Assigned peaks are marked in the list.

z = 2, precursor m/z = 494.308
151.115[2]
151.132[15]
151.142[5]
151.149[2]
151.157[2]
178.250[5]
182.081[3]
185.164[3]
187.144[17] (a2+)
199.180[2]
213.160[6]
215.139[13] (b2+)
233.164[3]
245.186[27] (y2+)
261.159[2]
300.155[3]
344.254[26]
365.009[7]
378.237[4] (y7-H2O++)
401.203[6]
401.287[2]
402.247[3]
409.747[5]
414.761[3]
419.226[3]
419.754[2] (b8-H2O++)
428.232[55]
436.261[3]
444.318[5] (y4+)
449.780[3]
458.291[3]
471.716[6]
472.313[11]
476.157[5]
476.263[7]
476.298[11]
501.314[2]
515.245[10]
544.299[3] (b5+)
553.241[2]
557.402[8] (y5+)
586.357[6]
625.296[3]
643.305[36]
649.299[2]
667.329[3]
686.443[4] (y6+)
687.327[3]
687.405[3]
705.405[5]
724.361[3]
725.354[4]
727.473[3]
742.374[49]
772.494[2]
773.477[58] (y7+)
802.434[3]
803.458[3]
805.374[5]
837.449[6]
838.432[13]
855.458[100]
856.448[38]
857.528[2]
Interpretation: TLSEIKALL
Confidence: 99%
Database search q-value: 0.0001
Looks chimeric with: ALDTNQVLL [z=2] - b3+ 300.155, y3+ 344.254, b4+ 401.203, y4+ 472.313, b5+ 515.245, y5+ 586.357, b6+ 643.305, y6+ 687.405, b7+ 742.374, y7+ 802.434, b8+ 855.458

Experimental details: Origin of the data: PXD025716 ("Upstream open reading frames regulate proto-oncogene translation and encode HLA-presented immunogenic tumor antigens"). Source organism: Homo sapiens. Recorded for this sample: material: CD34-enriched hematopoietic progenitor cells from mobilized blood; clinical group: benign (no hematological malignancy); extract: HLA class I peptides (W6/32 immunoaffinity); method: nano-LC-MS/MS, Orbitrap Fusion Lumos, CID, positive. Prep note: protease digestion skipped. MS2 fragmentation method: CID.